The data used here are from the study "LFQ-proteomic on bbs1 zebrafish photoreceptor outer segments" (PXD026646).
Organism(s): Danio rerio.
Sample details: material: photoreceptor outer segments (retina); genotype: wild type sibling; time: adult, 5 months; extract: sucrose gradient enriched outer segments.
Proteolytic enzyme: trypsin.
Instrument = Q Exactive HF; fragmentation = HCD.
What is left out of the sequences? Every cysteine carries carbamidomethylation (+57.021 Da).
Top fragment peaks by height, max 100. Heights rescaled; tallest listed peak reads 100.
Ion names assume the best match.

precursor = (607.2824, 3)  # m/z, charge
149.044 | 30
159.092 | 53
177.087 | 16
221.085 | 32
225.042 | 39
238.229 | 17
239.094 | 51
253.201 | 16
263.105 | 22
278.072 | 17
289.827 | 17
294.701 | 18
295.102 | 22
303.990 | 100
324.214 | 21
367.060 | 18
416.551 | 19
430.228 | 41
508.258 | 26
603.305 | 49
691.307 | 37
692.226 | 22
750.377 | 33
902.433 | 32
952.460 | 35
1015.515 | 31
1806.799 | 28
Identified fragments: immonium W (159.092), y4 (430.228), y9²⁺ (508.258), b5 (692.226), y8 (902.433), y9 (1015.515)
Candidates, best first:
#1 WDEM(+15.99)NILATYHPADK | high
Mods: oxidation on M4 | Elemental formula: C81H118N20O26S | Monoisotopic mass: 1818.8247 Da | Error: +0.4 ppm | Intensity explained: 24% | Cleavages seen: 4 of 14 | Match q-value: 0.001